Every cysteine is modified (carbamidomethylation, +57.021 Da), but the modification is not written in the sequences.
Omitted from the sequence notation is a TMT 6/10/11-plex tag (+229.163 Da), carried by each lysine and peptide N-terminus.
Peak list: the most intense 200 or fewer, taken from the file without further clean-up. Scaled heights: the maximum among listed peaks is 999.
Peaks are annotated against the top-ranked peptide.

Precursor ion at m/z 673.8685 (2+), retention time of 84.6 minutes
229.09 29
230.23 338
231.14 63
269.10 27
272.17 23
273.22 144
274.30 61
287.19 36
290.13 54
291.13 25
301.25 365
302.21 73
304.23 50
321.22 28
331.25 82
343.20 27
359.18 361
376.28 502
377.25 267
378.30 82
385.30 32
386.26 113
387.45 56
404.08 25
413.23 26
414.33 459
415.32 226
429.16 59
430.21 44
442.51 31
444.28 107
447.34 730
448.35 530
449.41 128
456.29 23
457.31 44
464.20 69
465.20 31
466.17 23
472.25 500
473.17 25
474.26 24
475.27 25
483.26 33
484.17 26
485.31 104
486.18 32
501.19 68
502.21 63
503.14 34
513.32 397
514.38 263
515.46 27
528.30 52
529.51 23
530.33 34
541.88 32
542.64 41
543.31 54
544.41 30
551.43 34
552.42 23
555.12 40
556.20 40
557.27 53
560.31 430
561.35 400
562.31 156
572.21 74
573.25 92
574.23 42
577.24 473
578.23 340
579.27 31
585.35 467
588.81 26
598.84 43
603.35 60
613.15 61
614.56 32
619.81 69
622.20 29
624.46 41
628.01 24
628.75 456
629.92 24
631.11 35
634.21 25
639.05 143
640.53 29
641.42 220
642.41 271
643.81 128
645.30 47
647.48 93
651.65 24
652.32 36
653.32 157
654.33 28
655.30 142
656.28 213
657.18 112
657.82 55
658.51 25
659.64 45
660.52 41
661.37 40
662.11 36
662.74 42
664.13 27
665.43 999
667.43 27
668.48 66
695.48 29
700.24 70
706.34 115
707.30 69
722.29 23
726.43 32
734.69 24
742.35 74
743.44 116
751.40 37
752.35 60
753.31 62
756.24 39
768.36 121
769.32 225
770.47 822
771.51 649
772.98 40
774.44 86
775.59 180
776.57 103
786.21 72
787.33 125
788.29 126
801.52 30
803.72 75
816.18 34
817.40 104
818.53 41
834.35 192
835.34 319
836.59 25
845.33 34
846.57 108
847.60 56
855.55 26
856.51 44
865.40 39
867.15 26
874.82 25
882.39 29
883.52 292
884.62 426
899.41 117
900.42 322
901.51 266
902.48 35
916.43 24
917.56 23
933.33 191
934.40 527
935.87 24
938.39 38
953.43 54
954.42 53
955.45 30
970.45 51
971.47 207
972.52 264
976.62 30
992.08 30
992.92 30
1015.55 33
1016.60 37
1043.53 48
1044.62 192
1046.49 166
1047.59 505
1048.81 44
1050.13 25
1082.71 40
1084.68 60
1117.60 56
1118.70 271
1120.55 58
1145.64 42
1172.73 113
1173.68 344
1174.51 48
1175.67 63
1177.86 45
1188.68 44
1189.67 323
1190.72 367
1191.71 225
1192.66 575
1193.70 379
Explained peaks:
| m/z | ion |
|---|---|
| 304.23 | y2 |
| 464.20 | y3 |
| 577.24 | y4 |
| 706.34 | y5 |
| 834.35 | y6 |
| 933.33 | y7 |
| 1046.49 | y8 |
| 301.25 | b1 |
| 414.33 | b2 |
| 513.32 | b3 |
| 641.42 | b4 |
| 770.47 | b5 |
| 883.52 | b6 |
| 1043.53 | b7 |
| 1172.73 | b8 |
| 287.19 | y2-NH3 |
| 817.40 | y6-NH3 |
| 916.43 | y7-NH3 |
| 273.22 | a1 |
| 386.26 | a2 |
| 485.31 | a3 |
| 707.30 | y5 13C |
| 818.53 | y6-NH3 13C |
Peptide: ALVQELCER
Confidence in the match: 99%
Modified residues: only the fixed ones | Precursor error: -0.2 ppm | Intensity explained: 18% | Bond coverage: 8 of 8 | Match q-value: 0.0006 | Species: Paratrimastix pyriformis | Measured neutral mass: 1345.722 Da

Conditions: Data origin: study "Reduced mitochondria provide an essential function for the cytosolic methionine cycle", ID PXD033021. The sample analysed here came from Paratrimastix pyriformis. Differential centrifugation fractions (9 pellets plus cytosol); SP3 trypsin digestion; TMT10plex labelling; pooled and high-pH reversed-phase fractionated into 8 fractions; nanoLC on 50 cm EASY-Spray column, Orbitrap Fusion SPS-MS3. Recorded for this sample: material: cells; tmt channels: differential centrifugation subcellular fractions (LOPIT). Proteins were cut into peptides with trypsin. Spectra from Orbitrap Fusion, fragmentation method CID. Expect fragment mass errors of up to 0.5 m/z.